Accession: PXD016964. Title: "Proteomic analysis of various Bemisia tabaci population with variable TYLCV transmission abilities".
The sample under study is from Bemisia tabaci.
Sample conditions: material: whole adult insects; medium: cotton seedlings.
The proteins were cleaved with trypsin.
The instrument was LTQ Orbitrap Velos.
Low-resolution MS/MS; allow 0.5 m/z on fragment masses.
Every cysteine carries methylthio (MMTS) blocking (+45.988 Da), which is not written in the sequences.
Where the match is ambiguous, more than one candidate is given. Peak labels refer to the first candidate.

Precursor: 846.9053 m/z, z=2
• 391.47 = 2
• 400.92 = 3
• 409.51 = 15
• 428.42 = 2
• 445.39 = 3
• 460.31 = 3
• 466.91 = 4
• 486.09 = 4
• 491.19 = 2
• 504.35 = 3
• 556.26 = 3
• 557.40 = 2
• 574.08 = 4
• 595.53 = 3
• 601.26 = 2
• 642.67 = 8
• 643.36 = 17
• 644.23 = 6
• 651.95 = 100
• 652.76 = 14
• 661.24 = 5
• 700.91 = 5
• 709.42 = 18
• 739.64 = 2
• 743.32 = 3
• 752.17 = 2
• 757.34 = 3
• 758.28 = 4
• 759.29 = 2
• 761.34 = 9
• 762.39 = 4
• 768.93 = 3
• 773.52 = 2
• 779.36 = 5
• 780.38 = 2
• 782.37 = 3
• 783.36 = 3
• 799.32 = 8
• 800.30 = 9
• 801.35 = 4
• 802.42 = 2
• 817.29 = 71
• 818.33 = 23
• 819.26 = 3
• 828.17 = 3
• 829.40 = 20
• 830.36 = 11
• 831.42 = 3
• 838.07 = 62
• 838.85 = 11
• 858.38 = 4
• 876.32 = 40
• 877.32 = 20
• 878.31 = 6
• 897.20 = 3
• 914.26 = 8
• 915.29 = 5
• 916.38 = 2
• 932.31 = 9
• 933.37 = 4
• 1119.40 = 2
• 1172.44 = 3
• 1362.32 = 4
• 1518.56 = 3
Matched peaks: 445.39 (y3 +NRR), 574.08 (y4 +E), 817.29 (y6 +NE), 932.31 (y7 +N[Deamidated]), 651.95 (y11(2+)), 709.42 (y12(2+) +D), 773.52 (y13(2+) +K), 504.35 (b4), 761.34 (b7 +GAE), 876.32 (b8 +N[Deamidated]), 1119.40 (b10 +NE), 1362.32 (b12 +EN), 1518.56 (b13 +R), 556.26 (y4-H2O), 799.32 (y6-H2O), 800.30 (y6-NH3), 914.26 (y7-H2O), 1172.44 (y10-NH3), 642.67 (y11-H2O(2+)), 486.09 (b4-H2O), 743.32 (b7-H2O), 858.38 (b8-H2O), 838.07 (prec-H2O(2+)), 762.39 (b7 13C), 801.35 (y6-NH3 13C), 818.33 (y6 13C), 877.32 (b8 13C), 933.37 (y7 13C)
ID: FKDIGAEN[Deamidated]NEENRR
Confidence: very high
Molecular formula: C69H109N23O27
Theoretical neutral mass: 1691.7863 Da
Precursor mass error: +5.7 ppm
Neutral mass: 1691.796 Da
Order taken from the database: G5-E7, N9-E10